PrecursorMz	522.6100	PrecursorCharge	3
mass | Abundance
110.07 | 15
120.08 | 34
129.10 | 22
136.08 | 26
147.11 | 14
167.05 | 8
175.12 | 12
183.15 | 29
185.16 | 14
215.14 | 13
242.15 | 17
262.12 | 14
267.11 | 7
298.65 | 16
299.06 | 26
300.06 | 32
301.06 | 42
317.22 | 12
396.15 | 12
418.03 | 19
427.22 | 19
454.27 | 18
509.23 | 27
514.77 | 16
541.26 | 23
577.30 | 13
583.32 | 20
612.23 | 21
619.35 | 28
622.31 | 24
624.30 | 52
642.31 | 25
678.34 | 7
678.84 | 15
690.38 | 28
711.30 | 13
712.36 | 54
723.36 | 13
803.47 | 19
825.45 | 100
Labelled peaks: 147.11 (y1), 317.22 (y3), 454.27 (y4), 583.32 (y5), 712.36 (y6), 825.45 (y7), 678.34 (y12^2+), 427.22 (b4), 541.26 (b5), 642.31 (b6), 129.10 (y1-H2O), 624.30 (b6-H2O), 723.36 (b7-H2O), 183.15 (a2), 215.14 (int(LT)), 396.15 (int(EEH)), 509.23 (int(IEEH)), 110.07 (imm(H))
Sequences that fit:
  PLTDNTVIEEHLGK [99%]
Mods: none; Chemical formula: C68H112N18O24; Share of listed intensity explained: 52%; From protein: Ribosomal protein uL30-like (RPL7L1, Q6DKI1); Organism: Homo sapiens

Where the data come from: Sample species: Homo sapiens. MS2 fragmentation method: HCD.